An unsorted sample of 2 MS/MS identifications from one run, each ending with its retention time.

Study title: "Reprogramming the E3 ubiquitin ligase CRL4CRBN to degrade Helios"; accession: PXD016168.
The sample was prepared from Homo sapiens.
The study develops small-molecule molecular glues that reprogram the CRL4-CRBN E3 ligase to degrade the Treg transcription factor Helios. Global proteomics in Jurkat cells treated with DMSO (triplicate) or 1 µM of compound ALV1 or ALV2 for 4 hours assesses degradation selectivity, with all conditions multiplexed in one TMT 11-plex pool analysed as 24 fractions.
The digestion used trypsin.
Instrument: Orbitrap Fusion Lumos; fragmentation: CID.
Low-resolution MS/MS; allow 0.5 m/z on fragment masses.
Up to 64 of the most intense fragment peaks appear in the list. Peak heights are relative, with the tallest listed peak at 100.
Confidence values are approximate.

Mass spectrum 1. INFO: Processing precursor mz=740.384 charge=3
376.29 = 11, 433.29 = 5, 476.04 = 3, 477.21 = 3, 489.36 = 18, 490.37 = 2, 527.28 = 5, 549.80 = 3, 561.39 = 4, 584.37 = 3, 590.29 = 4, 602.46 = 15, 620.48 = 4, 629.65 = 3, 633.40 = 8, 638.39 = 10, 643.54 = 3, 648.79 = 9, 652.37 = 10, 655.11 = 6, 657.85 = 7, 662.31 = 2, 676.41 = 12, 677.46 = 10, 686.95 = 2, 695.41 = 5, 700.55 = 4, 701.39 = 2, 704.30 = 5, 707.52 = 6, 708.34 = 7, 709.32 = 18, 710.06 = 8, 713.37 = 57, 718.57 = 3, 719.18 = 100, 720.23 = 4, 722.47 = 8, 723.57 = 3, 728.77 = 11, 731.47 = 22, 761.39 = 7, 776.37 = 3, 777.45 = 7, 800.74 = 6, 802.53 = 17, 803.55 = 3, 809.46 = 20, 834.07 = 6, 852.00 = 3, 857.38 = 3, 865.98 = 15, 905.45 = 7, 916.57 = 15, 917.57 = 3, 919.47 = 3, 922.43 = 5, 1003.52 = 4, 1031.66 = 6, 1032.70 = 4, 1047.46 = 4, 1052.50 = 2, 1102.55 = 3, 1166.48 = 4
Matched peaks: 376.29 -> y1, 489.36 -> y2, 602.46 -> y3, 731.47 -> y4, 802.53 -> y5, 916.57 -> y6, 657.85 -> y9²⁺, 722.47 -> y10²⁺, 477.21 -> b2, 590.29 -> b3, 776.37 -> b4, 905.45 -> b5, 1052.50 -> b6, 1166.48 -> b7, 652.37 -> b8²⁺, 709.32 -> b9²⁺, 809.46 -> b11²⁺, 865.98 -> b12²⁺, 922.43 -> b13²⁺, 648.79 -> y9-H2O²⁺, 713.37 -> y10-H2O²⁺, 490.37 -> y2 isotope, 803.55 -> y5 isotope, 917.57 -> y6 isotope
Candidate sequences:
1. (+229.16)-SC(+57.02)IWEM(+15.99)NHNAEILK(+229.16), very high
tR = 90.2 min

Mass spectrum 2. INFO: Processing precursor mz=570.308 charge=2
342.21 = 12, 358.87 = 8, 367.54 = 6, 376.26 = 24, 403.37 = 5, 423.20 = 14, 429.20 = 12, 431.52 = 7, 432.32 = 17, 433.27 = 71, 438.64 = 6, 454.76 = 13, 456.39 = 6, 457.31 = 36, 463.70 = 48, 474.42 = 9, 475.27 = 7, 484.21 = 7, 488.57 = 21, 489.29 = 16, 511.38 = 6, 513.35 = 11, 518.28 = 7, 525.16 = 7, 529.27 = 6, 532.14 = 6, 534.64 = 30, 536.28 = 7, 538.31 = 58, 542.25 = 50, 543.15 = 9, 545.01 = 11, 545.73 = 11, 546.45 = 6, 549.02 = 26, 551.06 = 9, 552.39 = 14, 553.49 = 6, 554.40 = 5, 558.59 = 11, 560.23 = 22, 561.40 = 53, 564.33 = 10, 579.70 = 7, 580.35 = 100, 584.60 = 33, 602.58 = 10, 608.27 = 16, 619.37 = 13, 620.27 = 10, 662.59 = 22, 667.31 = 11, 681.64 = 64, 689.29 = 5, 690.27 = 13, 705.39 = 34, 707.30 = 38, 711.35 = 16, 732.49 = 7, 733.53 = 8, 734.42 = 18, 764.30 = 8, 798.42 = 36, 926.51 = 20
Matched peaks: 376.26 -> y1, 433.27 -> y2, 580.35 -> y3, 711.35 -> y4, 798.42 -> y5, 926.51 -> y6, 463.70 -> y6²⁺, 513.35 -> y7²⁺, 342.21 -> b3, 429.20 -> b4, 560.23 -> b5, 707.30 -> b6, 764.30 -> b7, 542.25 -> b5-H2O, 689.29 -> b6-H2O, 690.27 -> b6-NH3, 561.40 -> p-H2O²⁺, 543.15 -> b5-H2O isotope
Candidate sequences:
1. NVQSMFGK(+229.16), very high
tR = 49.9 min